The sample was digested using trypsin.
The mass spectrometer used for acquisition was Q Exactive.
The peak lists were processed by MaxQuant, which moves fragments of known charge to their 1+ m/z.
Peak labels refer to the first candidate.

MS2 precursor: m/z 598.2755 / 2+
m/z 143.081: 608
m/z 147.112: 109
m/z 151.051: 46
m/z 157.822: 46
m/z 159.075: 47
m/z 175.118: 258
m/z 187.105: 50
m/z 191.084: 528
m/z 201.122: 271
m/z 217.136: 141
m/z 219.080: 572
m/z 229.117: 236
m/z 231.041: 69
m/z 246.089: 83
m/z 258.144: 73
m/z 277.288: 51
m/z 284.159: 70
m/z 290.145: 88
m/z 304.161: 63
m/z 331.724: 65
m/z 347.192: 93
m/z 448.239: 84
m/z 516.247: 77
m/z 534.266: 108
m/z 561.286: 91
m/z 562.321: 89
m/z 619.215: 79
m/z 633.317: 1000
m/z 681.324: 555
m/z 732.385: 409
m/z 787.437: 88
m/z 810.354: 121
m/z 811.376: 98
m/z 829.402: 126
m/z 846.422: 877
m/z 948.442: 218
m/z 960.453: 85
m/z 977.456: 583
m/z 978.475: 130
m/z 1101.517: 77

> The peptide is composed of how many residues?
Length: 11 residues.

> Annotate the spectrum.
147.112: y1, 347.192: y3, 448.239: y4, 633.317: y6, 732.385: y7, 846.422: y8, 977.456: y9, 219.080: b2, 258.144: y2-H2O, 829.402: y8-NH3, 960.453: y9-NH3, 191.084: a2, 246.089: MN internal

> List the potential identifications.
SMMNVGQTAEK
ID confidence: confident

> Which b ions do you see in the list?
b2.

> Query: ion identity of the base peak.
At m/z 633.317: y6, corresponding to the last 6 residues (GQTAEK), charge 1+.

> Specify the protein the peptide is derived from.
Nucleus accumbens-associated protein 1 (NACC1, Q96RE7), residues 308 to 318.

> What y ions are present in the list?
y1, y3, y4, y6, y7, y8 and y9.